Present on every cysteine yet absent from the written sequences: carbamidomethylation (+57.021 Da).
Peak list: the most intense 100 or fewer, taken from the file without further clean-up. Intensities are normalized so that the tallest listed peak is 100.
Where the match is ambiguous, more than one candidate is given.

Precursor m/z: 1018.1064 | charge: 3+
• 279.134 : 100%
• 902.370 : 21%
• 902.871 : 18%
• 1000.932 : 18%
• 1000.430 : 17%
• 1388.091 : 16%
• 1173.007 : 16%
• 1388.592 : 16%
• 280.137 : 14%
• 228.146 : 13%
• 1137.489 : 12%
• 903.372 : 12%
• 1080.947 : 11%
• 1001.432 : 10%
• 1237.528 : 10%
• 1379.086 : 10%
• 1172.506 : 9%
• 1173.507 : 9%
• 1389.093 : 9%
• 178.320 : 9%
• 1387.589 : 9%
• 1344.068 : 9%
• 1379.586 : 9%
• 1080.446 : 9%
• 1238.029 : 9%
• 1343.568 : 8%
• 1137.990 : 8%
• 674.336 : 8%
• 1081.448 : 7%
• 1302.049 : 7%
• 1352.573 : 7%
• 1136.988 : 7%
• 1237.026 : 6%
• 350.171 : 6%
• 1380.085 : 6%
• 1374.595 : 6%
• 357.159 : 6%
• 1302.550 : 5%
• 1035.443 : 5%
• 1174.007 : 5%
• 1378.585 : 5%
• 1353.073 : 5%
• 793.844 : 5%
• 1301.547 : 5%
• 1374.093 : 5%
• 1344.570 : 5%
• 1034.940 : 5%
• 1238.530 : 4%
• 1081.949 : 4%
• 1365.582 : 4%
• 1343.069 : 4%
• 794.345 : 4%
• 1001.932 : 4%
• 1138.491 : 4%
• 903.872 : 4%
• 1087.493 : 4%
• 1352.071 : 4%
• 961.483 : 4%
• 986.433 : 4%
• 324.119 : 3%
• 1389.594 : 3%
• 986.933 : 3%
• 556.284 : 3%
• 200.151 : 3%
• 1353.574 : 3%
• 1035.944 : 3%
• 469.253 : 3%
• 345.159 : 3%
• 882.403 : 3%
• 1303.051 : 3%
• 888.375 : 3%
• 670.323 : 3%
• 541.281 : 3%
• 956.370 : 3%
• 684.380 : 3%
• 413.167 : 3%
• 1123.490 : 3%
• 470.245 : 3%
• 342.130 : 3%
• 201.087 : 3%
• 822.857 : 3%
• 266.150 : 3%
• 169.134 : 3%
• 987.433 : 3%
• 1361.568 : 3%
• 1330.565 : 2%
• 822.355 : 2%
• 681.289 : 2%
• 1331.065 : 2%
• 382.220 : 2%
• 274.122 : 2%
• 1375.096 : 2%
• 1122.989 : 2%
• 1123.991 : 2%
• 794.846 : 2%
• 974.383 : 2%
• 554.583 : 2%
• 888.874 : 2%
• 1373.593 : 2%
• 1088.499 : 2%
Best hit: RAPGSSKGCGEGCGPQGCPVCLAEETAPY
Conf.: confident, 99%
Modified residues: only the fixed ones
Precursor error: +1.0 ppm
Matched intensity: 83%
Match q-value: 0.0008
Source protein: IgGFc-binding protein (FCGBP, Q9Y6R7)
Protein's organism: Homo sapiens
Order not fixed by the main ion series: R1-A2, P3-G4, G8-E11, G12-G14, P15-Q16, P19-V20, P28-Y29
Fragment ions:
200.151: a2+
201.087: int. AE
228.146: b2+
274.122: int. CL
279.134: y2+
280.137: y2+ M+1
345.159: int. CLA
350.171: y3+
357.159: int. CPV
382.220: b4+
469.253: b5+
470.245: int. PVCL
541.281: int. PVCLA
556.284: b6+
670.323: int. PVCLAE
681.289: b14++
684.380: b7+
793.844: b16++
794.345: b16++ M+1
794.846: b16++ M+2
822.355: b17++
822.857: b17++ M+1
902.370: b18++
902.871: b18++ M+1
903.372: b18++ M+2
903.872: b18++ M+3
1000.430: b20++
1000.932: b20++ M+1
1001.432: b20++ M+2
1001.932: b20++ M+3
1080.446: b21++
1080.947: b21++ M+1
1081.448: b21++ M+2
1081.949: b21++ M+3
1087.493: b11+
1088.499: b11+ M+1
1136.988: b22++
1137.489: b22++ M+1
1137.990: b22++ M+2
1138.491: b22++ M+3
1172.506: b23++
1173.007: b23++ M+1
1173.507: b23++ M+2
1174.007: b23++ M+3
1237.026: b24++
1237.528: b24++ M+1
1238.029: b24++ M+2
1238.530: b24++ M+3
1301.547: b25++
1302.049: b25++ M+1
1302.550: b25++ M+2
1303.051: b25++ M+3
1343.069: b26-H2O++
1343.568: b14-H2O+
1344.570: b14-H2O+ M+1
1352.071: b26++
1352.573: b26++ M+1
1353.073: b26++ M+2
1353.574: b26++ M+3
1361.568: b14+
1378.585: b27-H2O++
1379.086: b27-NH3++
1379.586: b27-NH3++ M+1
1380.085: b27-NH3++ M+2
1387.589: b27++
1388.091: b27++ M+1
1388.592: b27++ M+2
1389.093: b27++ M+3

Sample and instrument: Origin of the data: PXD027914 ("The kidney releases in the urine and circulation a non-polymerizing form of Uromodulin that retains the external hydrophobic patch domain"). The sample is from Homo sapiens. Experimental condition: method: Orbitrap Fusion Lumos, chymotrypsin digest, EThcD. The proteins were cleaved with chymotrypsin. Precursor fragmentation: HCD.